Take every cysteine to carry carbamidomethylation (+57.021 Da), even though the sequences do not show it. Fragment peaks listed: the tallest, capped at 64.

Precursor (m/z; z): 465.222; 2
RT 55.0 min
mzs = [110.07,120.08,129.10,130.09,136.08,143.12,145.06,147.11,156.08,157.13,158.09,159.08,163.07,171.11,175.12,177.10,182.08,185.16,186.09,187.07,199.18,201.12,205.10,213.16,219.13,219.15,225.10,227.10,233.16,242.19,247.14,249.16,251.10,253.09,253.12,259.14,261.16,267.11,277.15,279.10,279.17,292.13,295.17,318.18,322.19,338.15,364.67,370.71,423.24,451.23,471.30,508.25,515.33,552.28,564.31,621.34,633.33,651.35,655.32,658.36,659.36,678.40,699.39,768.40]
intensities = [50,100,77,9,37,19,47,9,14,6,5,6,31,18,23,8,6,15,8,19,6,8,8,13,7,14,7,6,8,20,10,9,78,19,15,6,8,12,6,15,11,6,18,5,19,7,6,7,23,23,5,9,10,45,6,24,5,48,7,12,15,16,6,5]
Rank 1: DYVEFTR (fairly high)
Modified residues: none
Calculated mass: 928.4290 Da
Taxon: Bos taurus
Observed mass: 928.429 Da
Cleavage: one end was not made by the enzyme
Stretches of unproven order: D1-Y2, F5-T6
Peak identities:
imm F: 120.08
imm Y: 136.08
y1-NH3: 158.09
y1: 175.12
a2: 251.10
y2-NH3: 259.14
b2: 279.10
y3: 423.24
y4: 552.28
y5-H2O: 633.33
y5: 651.35

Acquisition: The sample derives from Bos taurus. Sample details: material: rod outer segment membranes. Enzyme used for proteolysis: trypsin. Tandem mass spectra were obtained on Orbitrap Exploris 480 by means of HCD fragmentation.